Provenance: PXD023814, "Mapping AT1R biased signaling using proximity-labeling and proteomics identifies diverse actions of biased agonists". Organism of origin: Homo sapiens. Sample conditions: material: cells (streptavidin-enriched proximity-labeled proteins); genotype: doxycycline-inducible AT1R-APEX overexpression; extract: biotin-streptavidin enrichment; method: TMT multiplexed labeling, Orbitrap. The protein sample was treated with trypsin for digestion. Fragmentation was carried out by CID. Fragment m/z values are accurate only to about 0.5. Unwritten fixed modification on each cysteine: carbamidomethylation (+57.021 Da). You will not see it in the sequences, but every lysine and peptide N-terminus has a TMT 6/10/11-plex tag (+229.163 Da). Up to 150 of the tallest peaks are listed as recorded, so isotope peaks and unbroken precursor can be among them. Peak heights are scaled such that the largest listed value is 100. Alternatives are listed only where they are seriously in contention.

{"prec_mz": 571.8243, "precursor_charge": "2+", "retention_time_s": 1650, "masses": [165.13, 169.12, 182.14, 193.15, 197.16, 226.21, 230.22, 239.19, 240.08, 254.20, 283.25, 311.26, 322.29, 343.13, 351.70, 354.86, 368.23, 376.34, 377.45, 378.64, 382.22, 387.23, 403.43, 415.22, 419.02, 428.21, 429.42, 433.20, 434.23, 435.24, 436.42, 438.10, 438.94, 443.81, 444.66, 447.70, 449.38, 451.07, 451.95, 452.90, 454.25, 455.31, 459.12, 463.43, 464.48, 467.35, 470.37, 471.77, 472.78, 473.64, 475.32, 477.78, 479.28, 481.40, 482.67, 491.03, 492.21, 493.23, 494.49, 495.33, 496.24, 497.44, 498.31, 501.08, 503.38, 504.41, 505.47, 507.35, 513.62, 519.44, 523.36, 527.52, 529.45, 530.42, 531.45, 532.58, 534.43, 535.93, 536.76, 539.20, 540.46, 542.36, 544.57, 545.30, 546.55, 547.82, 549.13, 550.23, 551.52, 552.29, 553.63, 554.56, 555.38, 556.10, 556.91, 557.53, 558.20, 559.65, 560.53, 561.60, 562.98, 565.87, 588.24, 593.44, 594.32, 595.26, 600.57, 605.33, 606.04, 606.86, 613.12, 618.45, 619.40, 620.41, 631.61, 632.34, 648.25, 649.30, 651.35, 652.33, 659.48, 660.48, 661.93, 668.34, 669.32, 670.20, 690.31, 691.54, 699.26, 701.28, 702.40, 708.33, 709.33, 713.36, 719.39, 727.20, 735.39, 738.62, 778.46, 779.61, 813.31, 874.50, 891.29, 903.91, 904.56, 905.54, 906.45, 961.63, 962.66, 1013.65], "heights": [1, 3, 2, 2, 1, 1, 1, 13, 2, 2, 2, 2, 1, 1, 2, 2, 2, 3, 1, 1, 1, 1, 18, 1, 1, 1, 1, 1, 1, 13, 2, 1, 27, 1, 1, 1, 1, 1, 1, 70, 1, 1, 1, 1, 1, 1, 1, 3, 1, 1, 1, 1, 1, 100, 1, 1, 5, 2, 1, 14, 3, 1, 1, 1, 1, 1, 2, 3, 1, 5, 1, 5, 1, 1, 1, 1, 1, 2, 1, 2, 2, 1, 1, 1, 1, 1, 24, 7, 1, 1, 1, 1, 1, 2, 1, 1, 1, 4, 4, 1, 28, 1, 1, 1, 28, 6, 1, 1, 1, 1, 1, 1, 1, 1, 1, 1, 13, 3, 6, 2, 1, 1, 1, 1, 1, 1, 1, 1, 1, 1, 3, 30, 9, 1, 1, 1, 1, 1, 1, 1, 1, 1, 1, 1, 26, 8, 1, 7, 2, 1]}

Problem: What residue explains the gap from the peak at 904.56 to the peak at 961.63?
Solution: The gap is 57.07, which matches glycine (G), residue mass 57.02.

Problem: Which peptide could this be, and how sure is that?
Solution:
1. PPAVGGPVGY [almost certain]

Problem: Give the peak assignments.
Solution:
182.14  y1 +Y
239.19  y2 +G
435.24  y4 +PV
492.21  y5 +G
549.13  y6 +G
648.25  y7 +V
495.33  b3 +PPA
594.32  b4 +V
651.35  b5 +G
708.33  b6 +G
904.56  b8 +PV
961.63  b9 +G
562.98  p-H2O^2
436.42  y4 M+1
493.23  y5 M+1
496.24  b3 M+1
550.23  y6 M+1
595.26  b4 M+1
649.30  y7 M+1
652.33  b5 M+1
709.33  b6 M+1
905.54  b8 M+1
962.66  b9 M+1

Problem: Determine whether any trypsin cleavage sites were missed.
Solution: None present.

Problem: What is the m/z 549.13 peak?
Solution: Ion: y6. m/z: 549.13. Corresponds to the last 6 residues (GGPVGY), charge 1+.

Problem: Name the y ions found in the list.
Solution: y1, y2, y4, y5, y6 and y7.